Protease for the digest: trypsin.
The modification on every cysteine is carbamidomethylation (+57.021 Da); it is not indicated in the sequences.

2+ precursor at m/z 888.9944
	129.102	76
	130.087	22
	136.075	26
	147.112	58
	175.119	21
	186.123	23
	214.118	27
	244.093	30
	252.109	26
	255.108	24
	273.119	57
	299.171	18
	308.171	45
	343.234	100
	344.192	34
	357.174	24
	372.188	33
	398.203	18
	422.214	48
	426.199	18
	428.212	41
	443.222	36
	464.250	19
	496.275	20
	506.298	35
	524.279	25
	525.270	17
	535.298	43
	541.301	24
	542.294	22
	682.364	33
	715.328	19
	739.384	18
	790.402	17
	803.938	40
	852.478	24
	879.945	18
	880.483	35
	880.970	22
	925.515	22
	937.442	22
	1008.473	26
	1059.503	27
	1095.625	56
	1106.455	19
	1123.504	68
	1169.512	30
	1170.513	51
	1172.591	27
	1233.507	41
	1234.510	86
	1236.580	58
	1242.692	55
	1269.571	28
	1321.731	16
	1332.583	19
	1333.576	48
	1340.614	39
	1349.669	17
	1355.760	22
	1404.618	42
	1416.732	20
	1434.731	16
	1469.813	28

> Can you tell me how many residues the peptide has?
The peptide has 15 residues.

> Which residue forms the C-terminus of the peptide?
Lysine, written K.

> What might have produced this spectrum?
LGHNLFGIYQKYPVK, confident

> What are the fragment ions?
y1-H2O (129.102); y1-NH3 (130.087); immonium Y (136.075); y1 (147.112); b3 (308.171); y3 (343.234); b4 (422.214); y4 (506.298); b5 (535.298); b6 (682.364); b7 (739.384); y13^2 (803.938); b8 (852.478); precursor-NH3^2 (880.483); y7 (925.515); y9 (1095.625); y10 (1242.692); y11 (1355.760); b12-H2O (1416.732); b12 (1434.731); y12 (1469.813)
Looks chimeric with: LANELLDAM(ox)NNTGASVK (2+), giving b3 (299.171); b4 (428.212); b5 (541.301); y8 (790.402); y9 (937.442); y10 (1008.473); y11 (1123.504); y12 (1236.580); y13 (1349.669)